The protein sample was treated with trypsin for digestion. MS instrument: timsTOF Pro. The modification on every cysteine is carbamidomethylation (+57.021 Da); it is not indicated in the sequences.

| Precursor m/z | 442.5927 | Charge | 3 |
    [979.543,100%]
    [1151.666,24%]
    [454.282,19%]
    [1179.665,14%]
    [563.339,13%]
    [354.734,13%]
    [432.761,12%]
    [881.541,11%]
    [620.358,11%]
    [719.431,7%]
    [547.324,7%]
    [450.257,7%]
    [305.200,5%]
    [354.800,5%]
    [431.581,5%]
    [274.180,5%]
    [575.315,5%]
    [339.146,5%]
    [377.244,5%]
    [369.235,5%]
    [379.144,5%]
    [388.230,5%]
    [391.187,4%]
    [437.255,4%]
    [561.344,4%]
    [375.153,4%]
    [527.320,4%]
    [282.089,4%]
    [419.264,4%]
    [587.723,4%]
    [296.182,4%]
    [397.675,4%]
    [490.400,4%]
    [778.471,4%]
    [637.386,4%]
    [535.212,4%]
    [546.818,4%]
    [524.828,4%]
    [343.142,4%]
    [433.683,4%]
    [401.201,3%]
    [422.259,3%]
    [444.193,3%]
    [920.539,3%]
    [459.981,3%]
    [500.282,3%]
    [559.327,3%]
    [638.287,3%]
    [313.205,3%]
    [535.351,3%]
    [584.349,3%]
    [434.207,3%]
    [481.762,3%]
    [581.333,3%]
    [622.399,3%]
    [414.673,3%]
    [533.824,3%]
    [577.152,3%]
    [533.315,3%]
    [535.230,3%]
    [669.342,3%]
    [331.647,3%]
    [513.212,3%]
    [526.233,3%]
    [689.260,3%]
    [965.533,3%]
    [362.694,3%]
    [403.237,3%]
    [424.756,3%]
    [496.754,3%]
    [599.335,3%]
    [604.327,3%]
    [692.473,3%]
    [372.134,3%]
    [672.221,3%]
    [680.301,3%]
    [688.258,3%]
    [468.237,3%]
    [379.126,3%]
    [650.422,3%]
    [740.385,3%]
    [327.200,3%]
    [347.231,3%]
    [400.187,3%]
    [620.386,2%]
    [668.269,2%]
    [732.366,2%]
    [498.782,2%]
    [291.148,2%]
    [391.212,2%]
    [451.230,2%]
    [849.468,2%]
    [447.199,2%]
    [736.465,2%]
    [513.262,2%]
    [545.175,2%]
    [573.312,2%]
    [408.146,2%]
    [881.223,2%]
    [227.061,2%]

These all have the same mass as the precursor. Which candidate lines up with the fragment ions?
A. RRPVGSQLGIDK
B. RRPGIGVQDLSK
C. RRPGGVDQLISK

B, peptide RRPGIGVQDLSK. b and y ion matches: 3 for A, 8 for B and 5 for C.

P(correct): 99%
Fragment ions: {"296.182": "b_2-NH3", "313.205": "b_2", "327.200": "internal GIGV", "347.231": "y_3", "432.761": "b_8(2+)", "450.257": "b_4-NH3", "481.762": "b_9-NH3(2+)", "546.818": "b_10(2+)", "563.339": "b_5-NH3", "581.333": "b_11-H2O(2+)", "620.358": "b_6-NH3", "637.386": "b_6", "719.431": "b_7-NH3", "736.465": "b_7", "979.543": "b_9", "1151.666": "y_11-H2O", "1179.665": "b_11"}